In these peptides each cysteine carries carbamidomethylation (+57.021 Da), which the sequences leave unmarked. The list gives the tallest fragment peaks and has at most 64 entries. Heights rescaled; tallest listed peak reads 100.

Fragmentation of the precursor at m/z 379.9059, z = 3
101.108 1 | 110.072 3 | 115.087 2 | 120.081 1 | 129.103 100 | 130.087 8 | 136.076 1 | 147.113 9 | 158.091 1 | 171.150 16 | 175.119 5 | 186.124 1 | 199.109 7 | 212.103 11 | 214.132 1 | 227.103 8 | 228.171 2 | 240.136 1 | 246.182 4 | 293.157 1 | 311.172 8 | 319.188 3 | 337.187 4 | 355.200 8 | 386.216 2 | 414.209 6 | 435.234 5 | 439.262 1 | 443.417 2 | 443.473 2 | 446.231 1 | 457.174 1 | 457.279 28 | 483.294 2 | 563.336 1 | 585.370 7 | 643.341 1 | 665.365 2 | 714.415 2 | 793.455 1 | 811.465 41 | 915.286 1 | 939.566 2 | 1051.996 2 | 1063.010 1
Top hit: VVKPEKPNVK
Probability correct: 0.99
Alternative assignments: none in contention
Modified residues: none
Formula: C52H92N14O14
Theoretical neutral mass: 1136.6917 Da
Matched intensity: 77%
Cleavages seen: 7 of 9
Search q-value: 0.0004
Precursor neutral mass: 1136.696 Da
Fragment matches: 147.113 is y1, 246.182 is y2, 457.279 is y4, 585.370 is y5, 714.415 is y6, 811.465 is y7, 939.566 is y8, 129.103 is y1-H2O, 130.087 is y1-NH3, 228.171 is y2-H2O, 793.455 is y7-H2O, 171.150 is a2, 311.172 is int PNV, 337.187 is int KPE-H2O, 355.200 is int KPE, 483.294 is int KPEK, 665.365 is int PEKPNV, 101.108 is imm(K)

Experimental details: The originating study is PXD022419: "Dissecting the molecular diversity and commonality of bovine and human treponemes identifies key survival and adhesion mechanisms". Sample conditions: material: cell pellet. The proteins were cleaved with trypsin. Instrument: Q Exactive.